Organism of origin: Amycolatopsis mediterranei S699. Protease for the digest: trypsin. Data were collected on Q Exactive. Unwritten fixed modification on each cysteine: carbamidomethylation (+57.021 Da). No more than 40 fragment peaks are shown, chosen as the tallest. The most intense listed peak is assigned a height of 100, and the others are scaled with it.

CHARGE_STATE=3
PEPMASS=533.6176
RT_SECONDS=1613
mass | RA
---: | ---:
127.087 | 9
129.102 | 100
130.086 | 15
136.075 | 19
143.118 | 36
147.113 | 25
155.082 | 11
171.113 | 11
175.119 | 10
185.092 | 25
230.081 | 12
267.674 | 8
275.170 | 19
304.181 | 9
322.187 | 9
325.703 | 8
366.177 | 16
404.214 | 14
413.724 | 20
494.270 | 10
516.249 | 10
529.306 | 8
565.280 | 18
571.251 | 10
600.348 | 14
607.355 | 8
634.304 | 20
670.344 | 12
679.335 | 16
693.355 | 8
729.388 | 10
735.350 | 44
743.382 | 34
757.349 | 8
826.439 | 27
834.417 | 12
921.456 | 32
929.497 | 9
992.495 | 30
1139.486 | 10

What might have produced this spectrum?
IKDLHASVTTEEGAK (99%)

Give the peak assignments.
147.113: y1, 275.170: y3, 404.214: y4, 634.304: y6, 735.350: y7, 834.417: y8, 921.456: y9, 992.495: y10, 565.280: y11^2, 679.335: y13^2, 743.382: y14^2, 607.355: b5, 304.181: b5^2, 129.102: y1-H2O, 130.086: y1-NH3, 322.187: internal LHA, 366.177: internal DLH, 494.270: internal KDLH

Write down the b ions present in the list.
b5.